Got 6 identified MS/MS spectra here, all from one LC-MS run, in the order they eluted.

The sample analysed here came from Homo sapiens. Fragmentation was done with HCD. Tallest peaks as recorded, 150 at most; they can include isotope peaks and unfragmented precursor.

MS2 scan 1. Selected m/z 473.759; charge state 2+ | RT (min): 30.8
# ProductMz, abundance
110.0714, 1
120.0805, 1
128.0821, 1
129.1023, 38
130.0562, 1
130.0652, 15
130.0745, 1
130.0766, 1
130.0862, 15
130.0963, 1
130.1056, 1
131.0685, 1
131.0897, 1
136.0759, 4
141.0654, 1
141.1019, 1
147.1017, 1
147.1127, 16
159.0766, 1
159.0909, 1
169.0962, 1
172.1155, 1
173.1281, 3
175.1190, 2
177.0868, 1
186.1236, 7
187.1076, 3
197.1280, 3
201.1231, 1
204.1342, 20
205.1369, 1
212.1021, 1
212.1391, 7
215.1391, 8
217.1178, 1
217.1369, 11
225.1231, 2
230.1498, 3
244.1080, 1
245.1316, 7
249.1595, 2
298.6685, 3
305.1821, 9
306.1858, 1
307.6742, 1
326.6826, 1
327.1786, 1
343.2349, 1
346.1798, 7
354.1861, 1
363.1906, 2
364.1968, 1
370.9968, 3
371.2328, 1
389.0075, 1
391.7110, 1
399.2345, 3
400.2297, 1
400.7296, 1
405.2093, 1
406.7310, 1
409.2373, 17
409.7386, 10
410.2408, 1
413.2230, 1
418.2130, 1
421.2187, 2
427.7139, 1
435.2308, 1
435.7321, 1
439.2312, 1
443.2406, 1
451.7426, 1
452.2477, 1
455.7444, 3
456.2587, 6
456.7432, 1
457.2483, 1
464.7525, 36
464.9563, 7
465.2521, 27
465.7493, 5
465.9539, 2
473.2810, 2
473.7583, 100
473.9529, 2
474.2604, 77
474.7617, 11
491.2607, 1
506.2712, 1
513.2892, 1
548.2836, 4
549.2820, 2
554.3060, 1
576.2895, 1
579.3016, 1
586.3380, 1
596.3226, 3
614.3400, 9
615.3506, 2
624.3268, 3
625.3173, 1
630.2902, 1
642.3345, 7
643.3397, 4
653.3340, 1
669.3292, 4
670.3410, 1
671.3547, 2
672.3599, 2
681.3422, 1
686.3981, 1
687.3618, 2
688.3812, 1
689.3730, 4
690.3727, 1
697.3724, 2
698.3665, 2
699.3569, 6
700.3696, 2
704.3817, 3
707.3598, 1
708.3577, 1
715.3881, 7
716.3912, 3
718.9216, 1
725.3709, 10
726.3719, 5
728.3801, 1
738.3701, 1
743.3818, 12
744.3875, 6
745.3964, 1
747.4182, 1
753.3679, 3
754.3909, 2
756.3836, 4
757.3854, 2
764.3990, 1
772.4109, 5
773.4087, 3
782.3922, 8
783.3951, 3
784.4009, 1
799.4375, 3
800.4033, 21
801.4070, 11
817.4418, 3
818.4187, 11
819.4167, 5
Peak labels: y1 +K = 147.1127; y2 +G = 204.1342; y3 +T = 305.1821; y4 +W = 491.2607; y5 +G = 548.2836; y6 +R = 704.3817; y7++ +L = 409.2373; b3 +ELR = 399.2345; b4 +G = 456.2587; b5 +W = 642.3345; b6 +T = 743.3818; b7 +G = 800.4033; y1-H2O = 129.1023; y1-NH3 = 130.0862; y2-H2O = 186.1236; y2-NH3 = 187.1076; y6-NH3 = 687.3618; y7-H2O++ = 400.2297; b2-H2O = 225.1231; b4-NH3 = 439.2312; b5-H2O = 624.3268; b6-H2O = 725.3709; b6-H2O++ = 363.1906; b7-H2O = 782.3922; a2 = 215.1391; a5 = 614.3400; a6 = 715.3881; a7 = 772.4109; precursor-H2O++ = 464.7525; precursor++ = 473.7583; internal-TG-H2O = 141.0654; internal-TG = 159.0766; internal-GW = 244.1080; internal-LRGW = 513.2892; W immonium = 159.0909; y2 isotope = 205.1369; y3 isotope = 306.1858; y7-H2O++ isotope = 400.7296; y7++ isotope = 409.7386; y7++ 2nd isotope = 410.2408; precursor-H2O++ isotope = 465.2521; precursor-H2O++ 2nd isotope = 465.7493; precursor++ isotope = 474.2604; precursor++ 2nd isotope = 474.7617; y5 isotope = 549.2820; b5 isotope = 643.3397; a6 isotope = 716.3912; b6-H2O isotope = 726.3719; b6 isotope = 744.3875; b6 2nd isotope = 745.3964; a7 isotope = 773.4087; b7-H2O isotope = 783.3951; b7-H2O 2nd isotope = 784.4009; b7 isotope = 801.4070
Peptide call: ELRGWTGK
How sure: 99%
Protein match: MTOR-associated protein MEAK7 (MEAK7, Q6P9B6); Species: Homo sapiens; Precursor neutral mass: 945.503 Da

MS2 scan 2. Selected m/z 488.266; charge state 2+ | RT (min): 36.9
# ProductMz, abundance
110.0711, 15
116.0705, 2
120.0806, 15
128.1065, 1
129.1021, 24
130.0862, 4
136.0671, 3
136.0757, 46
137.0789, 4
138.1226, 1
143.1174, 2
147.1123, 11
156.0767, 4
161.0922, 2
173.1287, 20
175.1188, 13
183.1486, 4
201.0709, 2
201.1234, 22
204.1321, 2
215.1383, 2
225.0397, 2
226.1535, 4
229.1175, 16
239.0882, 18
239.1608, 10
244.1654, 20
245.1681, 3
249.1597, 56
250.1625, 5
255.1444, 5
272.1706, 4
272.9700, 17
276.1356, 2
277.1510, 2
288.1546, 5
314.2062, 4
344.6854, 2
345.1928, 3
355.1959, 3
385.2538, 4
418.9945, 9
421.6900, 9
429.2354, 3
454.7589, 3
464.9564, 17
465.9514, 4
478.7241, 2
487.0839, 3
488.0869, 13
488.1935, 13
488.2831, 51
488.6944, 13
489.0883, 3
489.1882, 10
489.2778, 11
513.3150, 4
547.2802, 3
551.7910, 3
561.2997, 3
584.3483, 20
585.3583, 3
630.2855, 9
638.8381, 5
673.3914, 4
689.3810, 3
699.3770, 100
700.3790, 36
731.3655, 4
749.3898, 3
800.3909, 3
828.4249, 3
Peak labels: y1 +R = 175.1188; y2 +P = 272.1706; y3 +L = 385.2538; y4 +Q = 513.3150; y5 +A = 584.3483; y6 +N[Deamidated] = 699.3770; b2 +YI = 277.1510; y2-NH3 = 255.1444; a2 = 249.1597; internal-IN[Deamidated]-CO = 201.1234; internal-IN[Deamidated] = 229.1175; Y immonium = 136.0757; Y immonium isotope = 137.0789; a2 isotope = 250.1625; y6 isotope = 700.3790
Peptide call: YIN[Deamidated]AQLPR
How sure: 99%
Protein match: MTOR-associated protein MEAK7 (MEAK7, Q6P9B6); Species: Homo sapiens; Precursor neutral mass: 974.517 Da

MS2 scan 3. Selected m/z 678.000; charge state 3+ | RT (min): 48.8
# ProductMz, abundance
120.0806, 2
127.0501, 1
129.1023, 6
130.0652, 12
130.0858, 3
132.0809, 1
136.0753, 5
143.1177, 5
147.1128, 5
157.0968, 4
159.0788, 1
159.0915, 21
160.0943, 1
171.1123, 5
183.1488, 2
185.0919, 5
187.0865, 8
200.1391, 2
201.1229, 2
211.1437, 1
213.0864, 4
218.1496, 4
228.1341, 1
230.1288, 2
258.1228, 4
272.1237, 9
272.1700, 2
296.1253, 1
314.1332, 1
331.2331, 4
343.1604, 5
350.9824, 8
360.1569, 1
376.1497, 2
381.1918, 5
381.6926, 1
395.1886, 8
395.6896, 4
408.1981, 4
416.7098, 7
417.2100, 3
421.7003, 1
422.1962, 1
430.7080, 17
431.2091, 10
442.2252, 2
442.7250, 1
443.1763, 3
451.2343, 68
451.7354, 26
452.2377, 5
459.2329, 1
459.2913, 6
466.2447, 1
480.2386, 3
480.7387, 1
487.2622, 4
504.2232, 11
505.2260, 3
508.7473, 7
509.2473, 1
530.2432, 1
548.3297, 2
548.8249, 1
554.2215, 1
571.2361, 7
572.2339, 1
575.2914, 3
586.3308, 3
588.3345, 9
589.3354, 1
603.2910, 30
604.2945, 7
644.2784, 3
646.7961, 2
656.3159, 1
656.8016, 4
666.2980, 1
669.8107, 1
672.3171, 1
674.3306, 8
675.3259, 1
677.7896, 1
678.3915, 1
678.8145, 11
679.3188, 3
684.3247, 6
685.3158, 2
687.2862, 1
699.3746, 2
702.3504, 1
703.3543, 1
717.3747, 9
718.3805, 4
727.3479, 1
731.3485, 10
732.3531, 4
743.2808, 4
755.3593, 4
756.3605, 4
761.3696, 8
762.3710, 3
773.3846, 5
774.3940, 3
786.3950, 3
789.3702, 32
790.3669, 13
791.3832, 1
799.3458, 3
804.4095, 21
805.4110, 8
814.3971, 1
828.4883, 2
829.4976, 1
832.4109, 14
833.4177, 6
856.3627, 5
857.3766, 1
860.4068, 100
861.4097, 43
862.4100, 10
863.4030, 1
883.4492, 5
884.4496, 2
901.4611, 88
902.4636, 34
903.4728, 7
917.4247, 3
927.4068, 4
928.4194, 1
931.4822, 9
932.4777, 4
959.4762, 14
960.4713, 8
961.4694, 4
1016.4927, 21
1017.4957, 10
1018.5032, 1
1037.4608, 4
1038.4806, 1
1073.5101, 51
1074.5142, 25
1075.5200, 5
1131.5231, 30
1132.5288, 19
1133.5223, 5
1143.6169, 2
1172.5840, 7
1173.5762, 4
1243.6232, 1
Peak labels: y1 +K = 147.1128; y2 +A = 218.1496; y3 +L = 331.2331; y4 +Q = 459.2913; y5 +E = 588.3345; y6 +E = 717.3747; y7 +S = 804.4095; y8 +P = 901.4611; y8++ = 451.2343; y10 +GD = 1073.5101; y11 +V = 1172.5840; y12 +A = 1243.6232; b4 = 504.2232; b5 +V = 603.2910; b6 +W = 789.3702; b6++ = 395.1886; b7 +A = 860.4068; b7++ = 430.7080; b8 +V = 959.4762; b8++ = 480.2386; b9 +G = 1016.4927; b9++ = 508.7473; b10 +D = 1131.5231; y1-H2O = 129.1023; y1-NH3 = 130.0858; y2-H2O = 200.1391; y2-NH3 = 201.1229; y6-H2O = 699.3746; y7-H2O = 786.3950; y8-H2O = 883.4492; y8-H2O++ = 442.2252; b7-H2O++ = 421.7003; b7-NH3++ = 422.1962; a6 = 761.3696; precursor-NH3+++ = 672.3171; internal-AV-CO = 143.1177; internal-VG = 157.0968; internal-AV = 171.1123; internal-PS = 185.0919; internal-DP = 213.0864; internal-AVG = 228.1341; internal-WA-CO = 230.1288; internal-WA = 258.1228; internal-VGD = 272.1237; internal-PSE-H2O = 296.1253; internal-PSE = 314.1332; internal-AVGD = 343.1604; internal-MEV = 360.1569; internal-PSEE = 443.1763; internal-PSEEQ = 571.2361; internal-PSEEQL = 684.3247; W immonium = 159.0915; W immonium isotope = 160.0943; b6++ isotope = 395.6896; b7++ isotope = 431.2091; y8-H2O++ isotope = 442.7250; y8++ isotope = 451.7354; y8++ 2nd isotope = 452.2377; b8++ isotope = 480.7387; b4 isotope = 505.2260; b9++ isotope = 509.2473; internal-PSEEQ isotope = 572.2339; y5 isotope = 589.3354; b5 isotope = 604.2945; y6 isotope = 718.3805; a6 isotope = 762.3710; b6 isotope = 790.3669; y7 isotope = 805.4110; b7 isotope = 861.4097; b7 2nd isotope = 862.4100; y8-H2O isotope = 884.4496; y8 isotope = 902.4636; y8 2nd isotope = 903.4728; b8 isotope = 960.4713; b8 2nd isotope = 961.4694; b9 isotope = 1017.4957; b9 2nd isotope = 1018.5032; y10 isotope = 1074.5142; y10 2nd isotope = 1075.5200; b10 isotope = 1132.5288; b10 2nd isotope = 1133.5223
Peptide call: DKMEVWAVGDPSEEQLAK
How sure: 90%
Protein match: MTOR-associated protein MEAK7 (MEAK7, Q6P9B6); Species: Homo sapiens; Precursor neutral mass: 2030.978 Da

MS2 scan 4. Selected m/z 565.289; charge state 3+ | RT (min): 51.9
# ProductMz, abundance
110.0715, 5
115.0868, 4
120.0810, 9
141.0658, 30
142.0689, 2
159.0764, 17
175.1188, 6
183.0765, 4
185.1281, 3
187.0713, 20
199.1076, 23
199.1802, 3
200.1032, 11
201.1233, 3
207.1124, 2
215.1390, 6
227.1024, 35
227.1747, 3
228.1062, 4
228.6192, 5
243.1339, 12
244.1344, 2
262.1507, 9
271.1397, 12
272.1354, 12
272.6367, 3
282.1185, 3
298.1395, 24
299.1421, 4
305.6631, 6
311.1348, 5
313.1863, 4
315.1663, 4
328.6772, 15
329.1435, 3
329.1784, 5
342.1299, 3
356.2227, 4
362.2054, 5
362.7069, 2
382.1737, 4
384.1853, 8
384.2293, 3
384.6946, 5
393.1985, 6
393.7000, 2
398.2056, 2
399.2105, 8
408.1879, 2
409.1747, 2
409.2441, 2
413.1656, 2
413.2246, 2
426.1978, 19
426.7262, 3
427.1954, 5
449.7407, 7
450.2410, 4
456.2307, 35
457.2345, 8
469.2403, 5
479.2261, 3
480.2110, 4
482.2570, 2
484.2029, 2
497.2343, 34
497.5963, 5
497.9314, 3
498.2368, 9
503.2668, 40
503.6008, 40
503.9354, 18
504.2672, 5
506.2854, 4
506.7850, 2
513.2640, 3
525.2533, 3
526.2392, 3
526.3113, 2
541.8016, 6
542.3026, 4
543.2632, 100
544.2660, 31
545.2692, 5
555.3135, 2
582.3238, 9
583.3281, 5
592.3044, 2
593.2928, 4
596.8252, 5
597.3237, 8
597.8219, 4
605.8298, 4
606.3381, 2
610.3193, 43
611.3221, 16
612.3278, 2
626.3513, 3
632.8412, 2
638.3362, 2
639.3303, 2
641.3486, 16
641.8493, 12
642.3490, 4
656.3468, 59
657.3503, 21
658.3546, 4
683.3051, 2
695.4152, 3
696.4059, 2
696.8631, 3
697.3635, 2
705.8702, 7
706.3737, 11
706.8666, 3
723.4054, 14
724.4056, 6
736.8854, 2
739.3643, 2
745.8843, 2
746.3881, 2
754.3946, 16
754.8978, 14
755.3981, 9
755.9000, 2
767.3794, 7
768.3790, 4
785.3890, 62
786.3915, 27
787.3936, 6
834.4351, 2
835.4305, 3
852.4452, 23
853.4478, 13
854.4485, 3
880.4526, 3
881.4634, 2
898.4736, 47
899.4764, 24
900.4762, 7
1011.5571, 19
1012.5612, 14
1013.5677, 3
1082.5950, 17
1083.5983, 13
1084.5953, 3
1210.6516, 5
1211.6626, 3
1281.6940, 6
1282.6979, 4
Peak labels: y1 +R = 175.1188; y2 +S = 262.1507; y3 +H = 399.2105; y4 +G = 456.2307; y4++ = 228.6192; y5 +S = 543.2632; y5++ = 272.1354; y6 +I = 656.3468; y6++ = 328.6772; y7 +E = 785.3890; y7++ = 393.1985; y8 +L = 898.4736; y8++ = 449.7407; y9 +L = 1011.5571; y9++ = 506.2854; y10 +A = 1082.5950; y10++ = 541.8016; y11 +Q = 1210.6516; y11++ = 605.8298; y12 +A = 1281.6940; y12++ = 641.3486; y13++ +E = 705.8702; y14++ +P = 754.3946; y14+++ = 503.2668; b2 +AD = 187.0713; b4 +PE = 413.1656; b5 +A = 484.2029; b7 +QA = 683.3051; y5-H2O = 525.2533; y5-NH3 = 526.2392; y6-H2O = 638.3362; y7-H2O = 767.3794; y11-H2O++ = 596.8252; y12-NH3++ = 632.8412; y13-H2O++ = 696.8631; y14-NH3++ = 745.8843; a2 = 159.0764; internal-AL = 185.1281; internal-PE-CO = 199.1076; internal-LL-CO = 199.1802; internal-AQ = 200.1032; internal-IS = 201.1233; internal-LE-CO = 215.1390; internal-PE = 227.1024; internal-LL = 227.1747; internal-LE = 243.1339; internal-AQA = 271.1397; internal-SGH = 282.1185; internal-PEA = 298.1395; internal-EAQ-H2O = 311.1348; internal-QAL = 313.1863; internal-EAQ = 329.1435; internal-DPE = 342.1299; internal-PEAQ = 426.1978; internal-PEAQA = 497.2343; internal-PEAQAL = 610.3193; H immonium = 110.0715; internal-PE isotope = 228.1062; internal-LE isotope = 244.1344; y5++ isotope = 272.6367; internal-PEA isotope = 299.1421; y6++ isotope = 329.1784; y7++ isotope = 393.7000; y8++ isotope = 450.2410; y4 isotope = 457.2345; internal-PEAQA isotope = 498.2368; y14+++ isotope = 503.6008; y14+++ 2nd isotope = 503.9354; y14+++ 3rd isotope = 504.2672; y9++ isotope = 506.7850; y10++ isotope = 542.3026; y5 isotope = 544.2660; y5 2nd isotope = 545.2692; internal-PEAQAL isotope = 611.3221; internal-PEAQAL 2nd isotope = 612.3278; y12++ isotope = 641.8493; y12++ 2nd isotope = 642.3490; y6 isotope = 657.3503; y6 2nd isotope = 658.3546; y13-H2O++ isotope = 697.3635; y13++ isotope = 706.3737; y14-NH3++ isotope = 746.3881; y14++ isotope = 754.8978; y14++ 2nd isotope = 755.3981; y14++ 3rd isotope = 755.9000; y7-H2O isotope = 768.3790; y7 isotope = 786.3915; y7 2nd isotope = 787.3936; y8 isotope = 899.4764; y8 2nd isotope = 900.4762; y9 isotope = 1012.5612; y9 2nd isotope = 1013.5677; y10 isotope = 1083.5983; y10 2nd isotope = 1084.5953; y11 isotope = 1211.6626; y12 isotope = 1282.6979
Peptide call: ADPEAQALLEISGHSR
How sure: 99%
Protein match: MTOR-associated protein MEAK7 (MEAK7, Q6P9B6); Species: Homo sapiens; Precursor neutral mass: 1692.845 Da

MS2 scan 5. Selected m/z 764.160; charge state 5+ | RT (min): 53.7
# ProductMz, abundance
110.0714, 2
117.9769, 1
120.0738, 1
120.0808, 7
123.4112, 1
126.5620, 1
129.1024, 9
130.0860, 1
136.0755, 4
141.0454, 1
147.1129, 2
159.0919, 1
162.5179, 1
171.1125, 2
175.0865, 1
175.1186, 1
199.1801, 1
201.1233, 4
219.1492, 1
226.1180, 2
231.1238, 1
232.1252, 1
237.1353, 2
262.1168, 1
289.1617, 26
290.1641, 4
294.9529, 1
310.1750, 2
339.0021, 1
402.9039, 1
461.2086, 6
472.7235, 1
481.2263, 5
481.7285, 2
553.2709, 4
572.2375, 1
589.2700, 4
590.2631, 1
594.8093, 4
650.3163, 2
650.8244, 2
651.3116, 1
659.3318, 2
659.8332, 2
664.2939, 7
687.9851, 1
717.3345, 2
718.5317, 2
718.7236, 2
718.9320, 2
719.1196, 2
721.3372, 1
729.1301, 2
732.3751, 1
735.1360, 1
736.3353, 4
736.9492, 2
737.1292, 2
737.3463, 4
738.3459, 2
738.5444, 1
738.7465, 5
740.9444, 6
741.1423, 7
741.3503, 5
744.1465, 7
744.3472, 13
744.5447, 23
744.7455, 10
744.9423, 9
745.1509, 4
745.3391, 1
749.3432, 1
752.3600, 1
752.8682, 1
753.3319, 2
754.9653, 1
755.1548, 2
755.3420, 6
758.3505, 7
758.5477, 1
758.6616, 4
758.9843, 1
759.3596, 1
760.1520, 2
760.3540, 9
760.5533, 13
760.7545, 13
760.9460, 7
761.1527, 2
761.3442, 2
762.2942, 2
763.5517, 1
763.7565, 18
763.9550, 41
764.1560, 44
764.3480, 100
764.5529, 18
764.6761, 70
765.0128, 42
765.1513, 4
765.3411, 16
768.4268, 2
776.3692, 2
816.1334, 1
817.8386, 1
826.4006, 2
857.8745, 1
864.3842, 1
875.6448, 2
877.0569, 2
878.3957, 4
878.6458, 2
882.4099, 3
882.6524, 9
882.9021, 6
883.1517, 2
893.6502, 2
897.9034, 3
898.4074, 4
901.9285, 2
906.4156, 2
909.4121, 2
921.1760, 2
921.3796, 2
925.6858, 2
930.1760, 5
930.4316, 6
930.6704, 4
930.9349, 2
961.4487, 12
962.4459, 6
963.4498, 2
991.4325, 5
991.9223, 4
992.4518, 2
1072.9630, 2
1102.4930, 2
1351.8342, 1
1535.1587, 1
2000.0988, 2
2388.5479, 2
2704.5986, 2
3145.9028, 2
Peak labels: y1 +R = 175.1186; y2 +N = 289.1617; y4 +GD = 461.2086; y5 +Q = 589.2700; y6 +F = 736.3353; y7 +Q = 864.3842; y8 +P = 961.4487; y8++ = 481.2263; y10++ +VK = 594.8093; y11++ +E = 659.3318; y12++ +W = 752.3600; y32^5 = 744.7455; b23+++ = 877.0569; y5-NH3 = 572.2375; y11-H2O++ = 650.3163; y11-NH3++ = 650.8244; precursor-H2O^5 = 760.5533; precursor-NH3^5 = 760.7545; precursor^5 = 764.1560; internal-FGG = 262.1168; H immonium = 110.0714; F immonium = 120.0808; W immonium = 159.0919; y2 isotope = 290.1641; y8++ isotope = 481.7285; y11++ isotope = 659.8332; y32^5 isotope = 744.9423; y12++ isotope = 752.8682; y8 isotope = 962.4459; y8 2nd isotope = 963.4498
Peptide call: PC[Carbamidomethyl]VAVLEDHDKHVFGGFASC[Carbamidomethyl]SWEVKPQFQGDNR
How sure: 90%
Protein match: MTOR-associated protein MEAK7 (MEAK7, Q6P9B6); Species: Homo sapiens; Precursor neutral mass: 3815.764 Da

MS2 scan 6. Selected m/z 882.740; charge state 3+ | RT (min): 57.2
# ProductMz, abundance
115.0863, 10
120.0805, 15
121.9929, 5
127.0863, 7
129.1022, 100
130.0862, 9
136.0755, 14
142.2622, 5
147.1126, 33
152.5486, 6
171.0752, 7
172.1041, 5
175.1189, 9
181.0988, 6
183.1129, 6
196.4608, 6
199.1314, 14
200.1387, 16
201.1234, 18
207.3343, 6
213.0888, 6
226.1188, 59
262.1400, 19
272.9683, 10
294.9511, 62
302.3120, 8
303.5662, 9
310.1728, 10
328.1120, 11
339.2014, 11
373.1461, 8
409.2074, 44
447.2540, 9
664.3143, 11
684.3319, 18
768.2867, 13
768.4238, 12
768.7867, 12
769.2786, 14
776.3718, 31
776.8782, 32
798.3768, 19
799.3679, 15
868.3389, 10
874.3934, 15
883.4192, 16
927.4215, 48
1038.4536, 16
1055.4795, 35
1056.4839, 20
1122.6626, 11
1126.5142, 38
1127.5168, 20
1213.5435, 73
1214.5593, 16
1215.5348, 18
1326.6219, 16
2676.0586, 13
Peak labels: y1 +K = 147.1126; y2 +D = 262.1400; y3 +F = 409.2074; y5 +FQ = 684.3319; y6 +N = 798.3768; y7 +E = 927.4215; y8 +Q = 1055.4795; y9 +A = 1126.5142; y10 +S = 1213.5435; y11 +L = 1326.6219; y13++ +PQ = 776.3718; y1-H2O = 129.1022; y1-NH3 = 130.0862; y8-NH3 = 1038.4536; internal-LS-H2O = 183.1129; internal-LS = 201.1234; internal-PQ = 226.1188; internal-PQL = 339.2014; F immonium = 120.0805; Y immonium = 136.0755; y13++ isotope = 776.8782; y8 isotope = 1056.4839; y9 isotope = 1127.5168
Peptide call: [Acetyl]-KPTC[Carbamidomethyl]TTYNSPQLSAQENFQFDK
How sure: 98%
Protein match: MTOR-associated protein MEAK7 (MEAK7, Q6P9B6); Species: Homo sapiens; Precursor neutral mass: 2645.198 Da